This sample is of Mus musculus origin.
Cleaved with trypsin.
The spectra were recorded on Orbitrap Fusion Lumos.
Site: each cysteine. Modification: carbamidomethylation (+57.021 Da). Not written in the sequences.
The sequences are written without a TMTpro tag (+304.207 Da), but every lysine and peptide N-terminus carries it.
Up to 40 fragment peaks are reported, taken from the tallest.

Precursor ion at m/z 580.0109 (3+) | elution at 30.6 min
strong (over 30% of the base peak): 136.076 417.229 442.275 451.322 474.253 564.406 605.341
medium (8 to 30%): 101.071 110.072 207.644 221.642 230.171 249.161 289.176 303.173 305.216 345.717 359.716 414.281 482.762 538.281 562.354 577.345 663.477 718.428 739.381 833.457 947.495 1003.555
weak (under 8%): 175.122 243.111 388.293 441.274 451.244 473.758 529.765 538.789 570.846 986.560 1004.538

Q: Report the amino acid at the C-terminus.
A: Lysine (K).

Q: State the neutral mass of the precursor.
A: The m/z less the proton mass (1.00728), all multiplied by 3, is 1737.011 Da.

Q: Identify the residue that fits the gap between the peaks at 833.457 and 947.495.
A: The residue matching the gap of 114.038 is asparagine (N), residue mass 114.043.

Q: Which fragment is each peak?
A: 101.071 -> immonium Q, 110.072 -> immonium H, 136.076 -> immonium Y, 221.642 -> b1^2, 243.111 -> internal-NQ, 303.173 -> b2^2, 305.216 -> intact tag, 359.716 -> b3^2, 414.281 -> a1, 417.229 -> b4^2, 442.275 -> b1, 451.322 -> y1, 474.253 -> b5^2, 529.765 -> b6-NH3^2, 538.281 -> b6^2, 564.406 -> y2, 577.345 -> a2, 605.341 -> b2, 663.477 -> y3, 718.428 -> b3, 833.457 -> b4, 947.495 -> b5

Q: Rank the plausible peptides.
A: HYLDNQVIK
Chance of being right: 0.99
Alternatives: none

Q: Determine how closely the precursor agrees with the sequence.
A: A theoretical m/z of 580.0096 puts the error at +2.2 ppm.

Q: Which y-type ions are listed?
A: y1, y2 and y3.

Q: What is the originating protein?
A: Sideroflexin-4 (Sfxn4, Q925N1), residues 54 to 62.

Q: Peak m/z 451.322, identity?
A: The peak at m/z 451.322 is y1: the last residue (K), charge 1+.